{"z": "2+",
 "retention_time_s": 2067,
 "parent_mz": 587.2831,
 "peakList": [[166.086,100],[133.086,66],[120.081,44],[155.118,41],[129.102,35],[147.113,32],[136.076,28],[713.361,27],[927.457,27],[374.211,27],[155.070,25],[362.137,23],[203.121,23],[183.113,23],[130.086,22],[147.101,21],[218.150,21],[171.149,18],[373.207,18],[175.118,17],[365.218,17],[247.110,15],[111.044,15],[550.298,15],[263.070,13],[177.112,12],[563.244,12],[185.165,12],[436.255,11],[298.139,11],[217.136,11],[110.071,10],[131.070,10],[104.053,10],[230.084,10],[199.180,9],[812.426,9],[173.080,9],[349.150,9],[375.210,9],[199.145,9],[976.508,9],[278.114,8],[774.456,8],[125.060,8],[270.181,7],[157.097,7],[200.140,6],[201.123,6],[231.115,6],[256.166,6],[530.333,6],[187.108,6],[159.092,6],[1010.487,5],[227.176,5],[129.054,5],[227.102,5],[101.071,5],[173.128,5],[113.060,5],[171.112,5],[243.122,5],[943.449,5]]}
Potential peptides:
* VM[+15.9949]DVYNAFAK, confident
Modifications: oxidation on M2
Molecular formula: C53H80N12O16S
Error: -1.7 ppm
Intensity explained: 39%
Backbone bonds with an ion: 8 of 9
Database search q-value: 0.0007
From protein: Peridinin-chlorophyll a-binding protein (PCP, A0A2U8YM09)
Residues: 319-328
Neutral mass: 1172.552 Da
Interpreted peaks:
120.081: Imm-F
129.102: y1-H2O
147.113: y1
136.076: Imm-Y
713.361: y6
927.457: y8
362.137: b3
183.113: b2-CH4SO
130.086: y1-NH3
218.150: y2
365.218: y3
247.110: b2
550.298: y5
436.255: y4
298.139: b3-CH4SO
104.053: Imm-M
812.426: y7
349.150: int YNA
200.140: y2-H2O
201.123: y2-NH3
1010.487: y9-CH4SO

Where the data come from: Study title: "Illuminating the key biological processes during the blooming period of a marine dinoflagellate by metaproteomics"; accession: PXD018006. The sample was obtained from Prorocentrum donghaiense. The sample: material: cells (field phytoplankton); setting: coastal sea, dinoflagellate bloom area; extract: tryptic peptides, high-pH reversed-phase fraction. Digestion: trypsin. Instrument used: Q Exactive HF. Fragmentation used: HCD.